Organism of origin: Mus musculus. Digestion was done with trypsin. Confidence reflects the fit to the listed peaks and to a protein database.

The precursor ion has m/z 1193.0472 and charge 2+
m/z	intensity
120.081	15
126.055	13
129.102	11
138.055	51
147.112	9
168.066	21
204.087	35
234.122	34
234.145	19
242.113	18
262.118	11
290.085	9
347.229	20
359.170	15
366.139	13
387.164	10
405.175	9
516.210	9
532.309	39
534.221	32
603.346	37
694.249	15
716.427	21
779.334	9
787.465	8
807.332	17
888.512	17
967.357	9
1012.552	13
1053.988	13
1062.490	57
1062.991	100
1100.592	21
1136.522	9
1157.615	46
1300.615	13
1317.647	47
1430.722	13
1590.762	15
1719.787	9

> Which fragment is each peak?
147.112 y1 +K, 234.145 y2 +S, 347.229 y3 +I, 532.309 y5 +GQ, 603.346 y6 +A, 716.427 y7 +L, 787.465 y8 +A, 888.512 y9 +T, 1100.592 y11 +PD, 1157.615 y12 +G, 1317.647 y13 +C[+57.0215], 1430.722 y14 +I, 1590.762 y15 +C[+57.0215], 1719.787 y16 +E, 1062.490 y20^2, 262.118 b2 +NF, 359.170 b3 +P, 129.102 y1-H2O, 1300.615 y13-NH3, 1053.988 y20-NH3^2, 234.122 a2, 242.113 internal-PGS, 405.175 internal-PGSY, 534.221 internal-PGSYE, 694.249 internal-PGSYEC[+57.0215], 120.081 immonium F, 1062.991 y20^2 M+1

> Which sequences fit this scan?
NFPGSYEC[+57.0215]IC[+57.0215]GPDTALAGQISK
ID confidence: very strong, 99%
Not ruled out: none in contention